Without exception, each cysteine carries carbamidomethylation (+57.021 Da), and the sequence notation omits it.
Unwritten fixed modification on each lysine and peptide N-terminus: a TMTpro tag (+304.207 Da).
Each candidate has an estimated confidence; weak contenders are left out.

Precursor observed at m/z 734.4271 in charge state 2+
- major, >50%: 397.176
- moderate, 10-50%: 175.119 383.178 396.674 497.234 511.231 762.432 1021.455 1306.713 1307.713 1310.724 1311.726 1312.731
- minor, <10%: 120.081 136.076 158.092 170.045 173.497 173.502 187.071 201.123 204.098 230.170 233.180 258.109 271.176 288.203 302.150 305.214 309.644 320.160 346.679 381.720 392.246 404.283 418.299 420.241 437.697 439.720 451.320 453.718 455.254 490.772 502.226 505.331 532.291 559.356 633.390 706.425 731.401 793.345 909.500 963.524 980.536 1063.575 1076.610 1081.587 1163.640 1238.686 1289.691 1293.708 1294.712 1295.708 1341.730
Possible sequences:
- SLQEFATVLR (99%)
PTMs: only the fixed ones
Formula: C60[13C]7H111N15[15N]2O19
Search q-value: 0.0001
Protein's organism: Rattus norvegicus
Measured neutral mass: 1466.840 Da
Order not fixed by the main ion series: none
Fragment ions: 120.081 imm F, 158.092 y1-NH3+, 175.119 y1+, 271.176 y2-NH3+, 288.203 y2+, 305.214 whole tag, 392.246 b1+, 505.331 b2+, 559.356 y5+, 633.390 b3+, 706.425 y6+, 762.432 b4+, 909.500 b5+, 963.524 y8+, 980.536 b6+, 1063.575 b7-H2O+, 1076.610 y9+, 1081.587 b7+

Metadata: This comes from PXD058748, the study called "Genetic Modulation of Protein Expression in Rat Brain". The biological material was derived from Rattus norvegicus. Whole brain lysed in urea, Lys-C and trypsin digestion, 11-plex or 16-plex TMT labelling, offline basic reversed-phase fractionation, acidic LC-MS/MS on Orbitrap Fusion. Recorded for this sample: material: whole brain. Peptides were generated by digestion with trypsin. MS/MS on Orbitrap Fusion, fragmentation by HCD.